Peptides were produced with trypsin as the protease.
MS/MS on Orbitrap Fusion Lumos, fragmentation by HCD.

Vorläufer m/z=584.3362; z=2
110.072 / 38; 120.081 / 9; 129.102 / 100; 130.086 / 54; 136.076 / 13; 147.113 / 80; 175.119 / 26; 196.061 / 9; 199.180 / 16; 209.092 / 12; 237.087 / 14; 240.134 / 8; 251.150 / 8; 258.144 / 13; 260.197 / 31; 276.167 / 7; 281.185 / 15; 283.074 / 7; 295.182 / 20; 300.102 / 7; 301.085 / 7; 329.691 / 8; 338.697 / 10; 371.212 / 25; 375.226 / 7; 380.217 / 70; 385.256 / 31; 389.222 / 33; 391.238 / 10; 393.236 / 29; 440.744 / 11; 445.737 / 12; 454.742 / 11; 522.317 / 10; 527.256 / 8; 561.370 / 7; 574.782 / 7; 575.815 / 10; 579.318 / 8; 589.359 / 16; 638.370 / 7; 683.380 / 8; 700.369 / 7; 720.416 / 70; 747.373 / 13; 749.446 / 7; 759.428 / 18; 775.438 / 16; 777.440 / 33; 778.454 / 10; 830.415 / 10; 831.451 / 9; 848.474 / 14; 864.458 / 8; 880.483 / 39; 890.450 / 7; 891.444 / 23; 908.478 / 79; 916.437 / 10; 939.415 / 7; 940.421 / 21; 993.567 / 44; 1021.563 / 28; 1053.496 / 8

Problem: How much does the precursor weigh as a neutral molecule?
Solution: With 1.00728 as the proton mass, (m/z − 1.00728) × 2 = 1166.658 Da.

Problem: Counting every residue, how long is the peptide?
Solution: Peptide length = 10 residues.

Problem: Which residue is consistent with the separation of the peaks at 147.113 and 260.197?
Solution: The interval measures 113.084 and matches leucine or isoleucine (L/I), residue mass 113.084.

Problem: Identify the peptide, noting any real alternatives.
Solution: {"RVHPVSTMIK": 0.99}

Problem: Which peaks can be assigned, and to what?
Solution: {"imm(H)": 110.072, "y1-H2O+": 129.102, "y1-NH3+": 130.086, "y1+": 147.113, "y2+": 260.197, "b5++": 295.182, "b6-H2O++": 329.691, "b6++": 338.697, "b3-H2O+": 375.226, "b7-H2O++": 380.217, "b7++": 389.222, "y3+": 391.238, "b3+": 393.236, "b8-H2O++": 445.737, "b8++": 454.742, "y5+": 579.318, "b5+": 589.359, "a7+": 749.446, "b7-H2O+": 759.428, "y7+": 775.438, "b7+": 777.440, "a8+": 880.483, "b8-NH3+": 891.444, "b8+": 908.478, "a9+": 993.567, "b9+": 1021.563}

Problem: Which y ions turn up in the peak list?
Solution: y1, y2, y3, y5 and y7.

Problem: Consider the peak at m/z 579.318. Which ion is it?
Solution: Assignment for m/z 579.318: y5+, i.e. the last 5 residues (STMIK), charge 1+.

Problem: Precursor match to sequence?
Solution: Compared with the calculated m/z (584.3370), the error amounts to -1.3 ppm.

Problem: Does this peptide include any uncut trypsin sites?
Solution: 1, namely after R1.